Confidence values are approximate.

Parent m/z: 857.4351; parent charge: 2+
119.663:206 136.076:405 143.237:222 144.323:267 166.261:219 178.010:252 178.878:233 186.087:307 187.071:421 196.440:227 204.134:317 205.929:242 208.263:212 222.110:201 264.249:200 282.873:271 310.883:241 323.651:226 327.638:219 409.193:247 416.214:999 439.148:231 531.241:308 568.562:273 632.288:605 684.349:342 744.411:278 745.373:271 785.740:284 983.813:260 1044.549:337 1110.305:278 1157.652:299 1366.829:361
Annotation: {"204.134": "y(2) +GK", "416.214": "y(4) +PD", "531.241": "y(5) +D", "632.288": "y(6) +T", "745.373": "y(7) +I", "1044.549": "y(10) +SVL", "1157.652": "y(11) +L", "187.071": "b(2) +DA"}
Call: DAGQGQLSVLITDPDGK
Est. probability: 99%
Other contenders: none in contention
Precursor error: -1.4 ppm | Explained intensity: 35% | Bonds covered: 8 of 16 | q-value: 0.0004 | From protein: Filamin B (FLNB, A0A671XTP3) | Organism: Sparus aurata | Stretches of unproven order: D1-A2, G3-Q6, S8-L10, P14-D15, G16-K17

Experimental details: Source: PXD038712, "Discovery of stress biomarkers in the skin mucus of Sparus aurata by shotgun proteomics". The biological material was derived from Sparus aurata. Experimental condition: material: skin mucus; treatment: hypoxia. The proteins had been digested by trypsin. Mass spectrometer used: Q Exactive.